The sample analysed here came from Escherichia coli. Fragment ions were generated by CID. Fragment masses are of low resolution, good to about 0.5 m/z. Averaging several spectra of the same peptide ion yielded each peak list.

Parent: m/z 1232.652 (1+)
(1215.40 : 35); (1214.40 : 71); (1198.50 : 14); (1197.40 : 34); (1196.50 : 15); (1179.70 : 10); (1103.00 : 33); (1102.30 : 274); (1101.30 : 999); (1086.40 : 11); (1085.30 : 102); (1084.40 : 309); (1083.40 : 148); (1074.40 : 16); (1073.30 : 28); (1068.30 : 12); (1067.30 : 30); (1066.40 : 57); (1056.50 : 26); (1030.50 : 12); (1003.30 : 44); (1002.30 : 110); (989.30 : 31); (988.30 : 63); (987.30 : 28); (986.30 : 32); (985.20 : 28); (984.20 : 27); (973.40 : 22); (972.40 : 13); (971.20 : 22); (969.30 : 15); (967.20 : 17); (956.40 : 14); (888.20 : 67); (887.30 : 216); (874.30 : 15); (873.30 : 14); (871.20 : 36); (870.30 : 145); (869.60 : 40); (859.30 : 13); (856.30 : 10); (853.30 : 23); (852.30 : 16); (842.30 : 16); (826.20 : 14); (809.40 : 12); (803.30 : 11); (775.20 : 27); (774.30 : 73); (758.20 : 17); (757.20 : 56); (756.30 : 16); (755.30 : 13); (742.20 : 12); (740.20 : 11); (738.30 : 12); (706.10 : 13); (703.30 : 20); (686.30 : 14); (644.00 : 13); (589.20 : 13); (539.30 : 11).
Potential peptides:
- AFQELNAIDVL (confident, 99%)
Elemental formula: C56H89N13O18; Monoisotopic mass: 1231.6449 Da; Protein's organism: Escherichia coli; Order not shown by the fragments: A1-I8
Peak assignments:
- b8, 887.30
- b9, 1002.30
- b10, 1101.30
- b8-NH3, 870.30
- b10-H2O, 1083.40
- b10-NH3, 1084.40
- b8-NH3 iso1, 871.20
- b8 iso1, 888.20
- b9 iso1, 1003.30
- b10-NH3 iso1, 1085.30
- b10 iso1, 1102.30